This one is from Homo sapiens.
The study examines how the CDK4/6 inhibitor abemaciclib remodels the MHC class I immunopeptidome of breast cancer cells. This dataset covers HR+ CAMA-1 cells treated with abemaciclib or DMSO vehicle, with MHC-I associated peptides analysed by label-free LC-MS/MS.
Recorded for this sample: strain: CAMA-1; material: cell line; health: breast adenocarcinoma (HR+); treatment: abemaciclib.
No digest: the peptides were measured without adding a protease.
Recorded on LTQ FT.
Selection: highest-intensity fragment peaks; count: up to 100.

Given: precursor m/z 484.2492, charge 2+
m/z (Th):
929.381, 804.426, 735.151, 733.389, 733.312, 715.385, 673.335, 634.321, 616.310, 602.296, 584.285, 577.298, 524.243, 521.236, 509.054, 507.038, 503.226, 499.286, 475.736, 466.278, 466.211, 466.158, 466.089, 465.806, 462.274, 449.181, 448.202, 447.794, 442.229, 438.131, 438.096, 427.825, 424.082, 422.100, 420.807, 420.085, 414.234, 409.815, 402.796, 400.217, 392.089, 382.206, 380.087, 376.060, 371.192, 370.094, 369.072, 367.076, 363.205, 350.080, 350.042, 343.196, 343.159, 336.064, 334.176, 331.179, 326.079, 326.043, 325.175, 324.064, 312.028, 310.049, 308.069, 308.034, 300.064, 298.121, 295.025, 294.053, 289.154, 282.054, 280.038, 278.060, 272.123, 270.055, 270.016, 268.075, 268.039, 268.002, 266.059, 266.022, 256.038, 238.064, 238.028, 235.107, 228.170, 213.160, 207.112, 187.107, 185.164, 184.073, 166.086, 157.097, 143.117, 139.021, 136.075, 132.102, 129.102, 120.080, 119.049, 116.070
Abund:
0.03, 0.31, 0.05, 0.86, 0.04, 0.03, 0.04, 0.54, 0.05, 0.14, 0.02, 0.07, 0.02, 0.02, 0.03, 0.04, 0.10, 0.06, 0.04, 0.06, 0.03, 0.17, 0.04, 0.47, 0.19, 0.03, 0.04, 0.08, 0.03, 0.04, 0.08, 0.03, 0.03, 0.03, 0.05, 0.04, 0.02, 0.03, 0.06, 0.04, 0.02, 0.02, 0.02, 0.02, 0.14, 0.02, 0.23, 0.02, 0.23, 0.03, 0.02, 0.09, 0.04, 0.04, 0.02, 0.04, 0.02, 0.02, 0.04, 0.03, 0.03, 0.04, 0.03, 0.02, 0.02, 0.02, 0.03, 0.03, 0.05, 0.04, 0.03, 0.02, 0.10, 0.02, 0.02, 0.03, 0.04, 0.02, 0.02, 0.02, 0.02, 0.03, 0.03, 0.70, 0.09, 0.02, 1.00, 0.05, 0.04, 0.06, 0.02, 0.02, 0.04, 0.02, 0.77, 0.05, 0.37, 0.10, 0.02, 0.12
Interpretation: YAVGDVKCL [secure]
Chemical formula: C43H70N10O13S
Backbone bonds with an ion: 8 of 8
Protein's organism: Homo sapiens
Annotation: int. VG-CO = 129.102; y1 = 132.102; immonium Y = 136.075; int. VG = 157.097; a2 = 207.112; int. VK = 228.170; b2 = 235.107; int. VGD = 272.123; y5²⁺ = 289.154; int. VKC = 331.179; b3 = 334.176; int. AVGD = 343.159; int. DVK = 343.196; y3 = 363.205; int. VGDV = 371.192; int. GDVK = 400.217; y4 = 462.274; precursor-NH3²⁺ = 475.736; y5 = 577.298; y6-H2O = 616.310; y6 = 634.321; b7 = 733.389; y8 = 804.426